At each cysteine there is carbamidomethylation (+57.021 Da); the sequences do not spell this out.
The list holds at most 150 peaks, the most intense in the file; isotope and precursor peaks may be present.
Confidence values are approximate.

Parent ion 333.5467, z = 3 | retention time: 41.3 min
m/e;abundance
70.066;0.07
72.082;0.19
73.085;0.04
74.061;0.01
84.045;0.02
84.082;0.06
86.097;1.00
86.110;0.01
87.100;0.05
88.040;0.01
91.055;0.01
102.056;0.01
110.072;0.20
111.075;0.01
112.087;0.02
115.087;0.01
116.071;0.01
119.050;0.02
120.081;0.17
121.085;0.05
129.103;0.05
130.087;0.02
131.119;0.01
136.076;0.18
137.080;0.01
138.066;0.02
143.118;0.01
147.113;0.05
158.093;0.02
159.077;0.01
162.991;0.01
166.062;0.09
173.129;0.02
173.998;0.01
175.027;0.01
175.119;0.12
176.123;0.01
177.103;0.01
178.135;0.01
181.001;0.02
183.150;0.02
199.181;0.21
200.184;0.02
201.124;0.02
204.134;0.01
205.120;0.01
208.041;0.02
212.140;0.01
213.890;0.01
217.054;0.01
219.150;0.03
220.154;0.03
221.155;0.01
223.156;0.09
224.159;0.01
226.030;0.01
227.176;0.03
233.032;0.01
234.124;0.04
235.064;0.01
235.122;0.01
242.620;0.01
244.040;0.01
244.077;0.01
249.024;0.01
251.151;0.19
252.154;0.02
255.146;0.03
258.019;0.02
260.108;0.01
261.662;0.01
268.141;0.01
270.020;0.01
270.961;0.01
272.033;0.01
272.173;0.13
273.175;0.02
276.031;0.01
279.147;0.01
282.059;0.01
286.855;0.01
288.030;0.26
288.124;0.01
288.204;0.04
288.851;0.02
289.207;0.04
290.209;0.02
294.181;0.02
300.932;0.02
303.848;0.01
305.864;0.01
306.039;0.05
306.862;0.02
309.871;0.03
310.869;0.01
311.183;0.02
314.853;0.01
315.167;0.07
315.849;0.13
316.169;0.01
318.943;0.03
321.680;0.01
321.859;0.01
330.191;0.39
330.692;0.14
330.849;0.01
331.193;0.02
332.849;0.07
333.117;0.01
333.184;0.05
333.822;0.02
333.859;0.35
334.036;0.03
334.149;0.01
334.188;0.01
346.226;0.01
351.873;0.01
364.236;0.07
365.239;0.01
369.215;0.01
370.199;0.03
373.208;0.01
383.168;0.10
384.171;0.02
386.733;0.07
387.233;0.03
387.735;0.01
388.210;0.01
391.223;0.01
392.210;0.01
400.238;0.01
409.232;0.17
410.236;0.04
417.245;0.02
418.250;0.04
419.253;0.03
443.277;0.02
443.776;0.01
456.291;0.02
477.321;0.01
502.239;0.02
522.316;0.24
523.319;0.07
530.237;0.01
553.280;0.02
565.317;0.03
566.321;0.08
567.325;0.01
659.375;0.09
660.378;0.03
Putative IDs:
#1 LLIHLHPR	99%
PTMs: none | Mass error: -0.2 ppm | Taxon: Homo sapiens | Observed mass: 997.618 Da
Fragment assignments: 175.12 is y1 | 272.17 is y2 | 409.23 is y3 | 205.12 is y3++ | 522.32 is y4 | 261.66 is y4++ | 659.38 is y5 | 330.19 is y5++ | 386.73 is y6++ | 443.28 is y7++ | 227.18 is b2 | 477.32 is b4 | 364.24 is b6++ | 158.09 is y1-NH3 | 255.15 is y2-NH3 | 391.22 is y3-H2O | 392.21 is y3-NH3 | 321.68 is y5-NH3++ | 199.18 is a2 | 223.16 is int. IH-CO | 251.15 is int. IH | 388.21 is int. HLH | 70.07 is imm. P | 86.10 is imm. L/I | 110.07 is imm. H | 112.09 is imm. R-NH3 | 87.10 is imm. L/I isotope | 111.08 is imm. H isotope | 176.12 is y1 isotope | 200.18 is a2 isotope | 224.16 is int. IH-CO isotope | 252.15 is int. IH isotope | 273.18 is y2 isotope | 330.69 is y5++ isotope | 331.19 is y5++ 2nd isotope | 387.23 is y6++ isotope | 387.74 is y6++ 2nd isotope | 410.24 is y3 isotope | 443.78 is y7++ isotope | 523.32 is y4 isotope | 660.38 is y5 isotope

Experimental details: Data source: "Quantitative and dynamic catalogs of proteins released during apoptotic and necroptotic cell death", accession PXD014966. Species: Homo sapiens. The sample: time: 3 h; method: label-free. Proteins were proteolysed with trypsin. Peptides were fragmented with HCD.